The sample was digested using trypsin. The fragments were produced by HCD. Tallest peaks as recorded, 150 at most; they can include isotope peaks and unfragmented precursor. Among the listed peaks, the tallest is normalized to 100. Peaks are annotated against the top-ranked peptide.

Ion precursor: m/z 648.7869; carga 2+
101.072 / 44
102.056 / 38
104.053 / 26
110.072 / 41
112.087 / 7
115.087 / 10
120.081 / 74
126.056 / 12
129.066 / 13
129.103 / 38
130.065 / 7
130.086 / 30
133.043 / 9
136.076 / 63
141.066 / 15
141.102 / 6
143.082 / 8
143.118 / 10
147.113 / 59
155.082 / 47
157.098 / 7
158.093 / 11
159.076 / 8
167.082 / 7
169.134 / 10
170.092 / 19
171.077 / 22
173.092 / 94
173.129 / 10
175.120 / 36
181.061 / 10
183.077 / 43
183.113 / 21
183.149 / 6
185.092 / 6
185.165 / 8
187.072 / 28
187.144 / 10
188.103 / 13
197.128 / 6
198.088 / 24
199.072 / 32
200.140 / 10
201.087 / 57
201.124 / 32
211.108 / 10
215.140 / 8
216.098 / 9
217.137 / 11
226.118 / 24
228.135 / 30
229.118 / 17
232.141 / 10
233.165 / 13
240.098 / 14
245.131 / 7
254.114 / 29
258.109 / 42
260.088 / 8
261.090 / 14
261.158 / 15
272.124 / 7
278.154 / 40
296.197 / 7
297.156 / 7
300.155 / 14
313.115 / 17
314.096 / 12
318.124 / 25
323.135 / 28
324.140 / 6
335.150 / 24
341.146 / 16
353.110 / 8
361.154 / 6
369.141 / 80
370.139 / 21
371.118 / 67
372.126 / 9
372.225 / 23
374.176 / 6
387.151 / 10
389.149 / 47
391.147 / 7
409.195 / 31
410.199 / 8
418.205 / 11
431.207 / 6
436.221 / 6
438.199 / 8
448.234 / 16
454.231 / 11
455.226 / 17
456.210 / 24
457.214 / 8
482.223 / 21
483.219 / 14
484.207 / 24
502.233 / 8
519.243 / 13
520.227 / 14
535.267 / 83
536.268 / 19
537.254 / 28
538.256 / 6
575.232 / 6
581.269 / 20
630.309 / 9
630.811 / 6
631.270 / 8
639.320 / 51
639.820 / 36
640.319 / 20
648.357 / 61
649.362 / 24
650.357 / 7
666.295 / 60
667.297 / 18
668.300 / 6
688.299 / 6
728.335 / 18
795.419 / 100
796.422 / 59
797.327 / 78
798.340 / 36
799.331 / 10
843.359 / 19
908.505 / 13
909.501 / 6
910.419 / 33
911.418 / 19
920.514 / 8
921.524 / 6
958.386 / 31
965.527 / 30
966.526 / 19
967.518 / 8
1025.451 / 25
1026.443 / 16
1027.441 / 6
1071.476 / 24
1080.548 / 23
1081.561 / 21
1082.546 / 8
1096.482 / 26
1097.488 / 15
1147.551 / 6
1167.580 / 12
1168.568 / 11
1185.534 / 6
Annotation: 147.113 y1 +K, 278.154 y2 +M, 409.195 y3 +M, 537.254 y4 +Q, 666.295 y5 +E, 797.327 y6 +M, 910.419 y7 +L, 1025.451 y8 +D, 1096.482 y9 +A, 201.087 b2 +EA, 272.124 b3 +A, 387.151 b4 +D, 631.270 b6 +LM, 129.103 y1-18, 130.086 y1-17, 519.243 y4-18, 520.227 y4-17, 183.077 b2-18, 254.114 b3-18, 369.141 b4-18, 482.223 b5-18, 102.056 a1, 173.092 a2, 258.109 internal-AAD, 300.155 internal-ADL, 374.176 internal-LME, 389.149 internal-MEQ, 391.147 internal-QMM, 502.233 internal-LMEQ, 101.072 Imm-Q, 104.053 Imm-M, 410.199 y3 13C, 538.256 y4 13C, 667.297 y5 13C, 668.300 y5 13C2, 911.418 y7 13C, 1097.488 y9 13C
Shortlist:
#1 EAADLMEQMMK, probability 0.99
Mass error: +2.5 ppm
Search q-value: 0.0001
Observed mass: 1295.559 Da
Likely also present: QSDGLFLSIC[+57.0215]R, charge 2, m/z 648.33; its peaks: 175.120 y1, 216.098 b2, 335.150 y2, 448.234 y3, 535.267 y4, 795.419 y6, 908.505 y7, 965.527 y8, 1080.548 y9, 1167.580 y10